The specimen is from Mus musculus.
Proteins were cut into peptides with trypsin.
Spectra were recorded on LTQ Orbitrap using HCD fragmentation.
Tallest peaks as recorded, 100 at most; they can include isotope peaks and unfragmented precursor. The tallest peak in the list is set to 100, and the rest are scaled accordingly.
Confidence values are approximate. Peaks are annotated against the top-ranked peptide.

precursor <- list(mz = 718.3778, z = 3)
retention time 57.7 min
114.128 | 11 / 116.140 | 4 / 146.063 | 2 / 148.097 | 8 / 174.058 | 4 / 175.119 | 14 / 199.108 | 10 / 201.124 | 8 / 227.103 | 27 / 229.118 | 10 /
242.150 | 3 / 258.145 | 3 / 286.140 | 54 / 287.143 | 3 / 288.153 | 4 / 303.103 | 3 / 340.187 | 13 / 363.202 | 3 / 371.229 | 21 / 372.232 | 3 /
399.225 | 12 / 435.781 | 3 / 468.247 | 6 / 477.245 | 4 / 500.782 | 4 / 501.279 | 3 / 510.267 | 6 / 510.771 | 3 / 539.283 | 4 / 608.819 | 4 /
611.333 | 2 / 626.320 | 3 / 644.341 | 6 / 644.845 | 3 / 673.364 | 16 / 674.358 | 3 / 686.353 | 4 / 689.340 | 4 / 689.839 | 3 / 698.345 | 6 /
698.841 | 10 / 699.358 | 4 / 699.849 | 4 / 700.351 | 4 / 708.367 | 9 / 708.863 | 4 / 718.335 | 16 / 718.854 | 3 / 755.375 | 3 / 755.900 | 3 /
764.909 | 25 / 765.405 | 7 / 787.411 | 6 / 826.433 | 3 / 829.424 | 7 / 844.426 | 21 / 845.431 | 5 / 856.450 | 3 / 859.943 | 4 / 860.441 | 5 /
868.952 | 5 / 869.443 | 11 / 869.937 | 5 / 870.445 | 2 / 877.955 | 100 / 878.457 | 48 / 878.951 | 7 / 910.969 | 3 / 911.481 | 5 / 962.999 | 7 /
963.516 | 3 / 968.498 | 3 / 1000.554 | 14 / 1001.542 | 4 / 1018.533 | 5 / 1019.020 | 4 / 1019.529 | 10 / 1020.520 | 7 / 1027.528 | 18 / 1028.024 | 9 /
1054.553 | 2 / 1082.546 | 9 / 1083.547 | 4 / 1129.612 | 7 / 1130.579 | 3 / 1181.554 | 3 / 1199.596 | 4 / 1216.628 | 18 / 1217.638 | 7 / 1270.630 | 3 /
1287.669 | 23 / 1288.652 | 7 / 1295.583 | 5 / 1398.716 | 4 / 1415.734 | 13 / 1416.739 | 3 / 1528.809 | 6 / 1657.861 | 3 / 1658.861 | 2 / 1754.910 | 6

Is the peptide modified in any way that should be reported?
Yes, the following: dimethylation on the N-terminus and dimethylation on K12.

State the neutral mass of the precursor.
With 1.00728 as the proton mass, (m/z − 1.00728) × 3 = 2152.112 Da.

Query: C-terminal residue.
Arginine, R.

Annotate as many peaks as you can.
175.12: y1; 199.11: internal PE-CO; 201.12: a2; 227.10: internal PE; 229.12: b2; 242.15: internal LQ; 258.15: a3; 286.14: b3; 287.14: b3 isotope; 340.19: internal IPE; 363.20: y3; 371.23: a4; 372.23: a4 isotope; 399.23: b4; 468.25: internal PELQ; 477.25: y4; 500.78: y9(2+); 539.28: internal PELQA; 608.82: y11(2+); 626.32: internal PELQAS; 644.34: y12(2+); 644.85: y12(2+) isotope; 673.36: y6; 699.36: y13-H2O(2+); 708.37: y13(2+); 708.86: y13(2+) isotope; 755.90: y14-H2O(2+); 764.91: y14(2+); 765.41: y14(2+) isotope; 787.41: y7; 829.42: y15(2+); 844.43: y8; 845.43: y8 isotope; 868.95: y16-H2O(2+); 869.44: y16-NH3(2+); 869.94: y16-NH3(2+) isotope; 870.45: y16-NH3(2+) 2nd isotope; 877.96: y16(2+); 878.46: y16(2+) isotope; 878.95: y16(2+) 2nd isotope; 963.00: y18(2+); 1000.55: y9; 1018.53: y19-H2O(2+); 1019.02: y19-NH3(2+); 1027.53: y19(2+); 1028.02: y19(2+) isotope; 1129.61: y10; 1199.60: y11-NH3; 1216.63: y11; 1217.64: y11 isotope; 1270.63: y12-NH3; 1287.67: y12; 1398.72: y13-NH3; 1415.73: y13; 1416.74: y13 isotope; 1528.81: y14; 1657.86: y15; 1658.86: y15 isotope; 1754.91: y16

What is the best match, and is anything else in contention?
(me2)-AEGIPELQASEK(me2)GNPVNSTR (0.90)

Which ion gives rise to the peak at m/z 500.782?
Ion: y9(2+). m/z: 500.782. Corresponds to the last 9 residues (KGNPVNSTR), charge 2+.